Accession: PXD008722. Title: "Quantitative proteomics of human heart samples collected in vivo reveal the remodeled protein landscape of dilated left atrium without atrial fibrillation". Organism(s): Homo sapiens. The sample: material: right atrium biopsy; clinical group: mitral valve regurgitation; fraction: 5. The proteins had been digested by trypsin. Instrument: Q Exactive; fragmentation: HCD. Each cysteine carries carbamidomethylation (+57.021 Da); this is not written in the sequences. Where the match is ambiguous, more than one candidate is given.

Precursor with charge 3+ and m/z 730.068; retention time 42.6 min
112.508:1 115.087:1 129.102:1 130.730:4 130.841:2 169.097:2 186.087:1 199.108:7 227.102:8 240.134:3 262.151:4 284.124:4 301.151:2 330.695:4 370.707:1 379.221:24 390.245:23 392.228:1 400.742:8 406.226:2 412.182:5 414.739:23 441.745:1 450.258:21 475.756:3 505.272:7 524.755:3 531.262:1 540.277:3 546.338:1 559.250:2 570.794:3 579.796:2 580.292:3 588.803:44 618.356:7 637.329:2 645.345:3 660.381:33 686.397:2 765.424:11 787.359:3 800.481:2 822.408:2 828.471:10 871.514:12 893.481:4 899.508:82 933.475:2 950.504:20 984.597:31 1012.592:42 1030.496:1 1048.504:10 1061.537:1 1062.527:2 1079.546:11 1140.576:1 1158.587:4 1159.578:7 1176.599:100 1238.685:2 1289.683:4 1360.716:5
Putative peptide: YRILNPAAIPEGQFIDSRK [high]
Formula: C99H158N28O28
Intensity explained: 92%
Cleavages seen: 13 of 18
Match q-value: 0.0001
Organism: Homo sapiens
Precursor neutral mass: 2187.182 Da
Explained peaks: y10 = 1176.599 | b8 = 899.508 | y10^2 = 588.803 | b9 = 1012.592 | b5 = 660.381 | a9 = 984.597 | b6^2 = 379.221 | b7^2 = 414.739 | y3 = 390.245 | b8^2 = 450.258 | y8 = 950.504 | a8 = 871.514 | y6 = 765.424 | y9 = 1079.546 | b7 = 828.471 | internal-PE = 227.102 | y5 = 618.356 | y4 = 505.272 | internal-PE-CO = 199.108 | y10-NH3 = 1159.578 | internal-PEGQ = 412.182 | y12 = 1360.716 | y10-H2O = 1158.587 | b5^2 = 330.695 | y11 = 1289.683 | internal-PEG = 284.124 | y7 = 893.481 | y8^2 = 475.756 | internal-PAA = 240.134 | y11^2 = 645.345 | y10-NH3^2 = 580.292 | y9^2 = 540.277 | y10-H2O^2 = 579.796 | internal-PA = 169.097 | y8-NH3 = 933.475 | b7-NH3^2 = 406.226 | a7 = 800.481 | internal-PEGQF = 559.250 | b11 = 1238.685 | y9-NH3 = 1062.527 | b8-NH3^2 = 441.745 | b4 = 546.338 | y9-H2O = 1061.537 | y1-H2O = 129.102 | internal-GQ = 186.087 | b6-NH3^2 = 370.707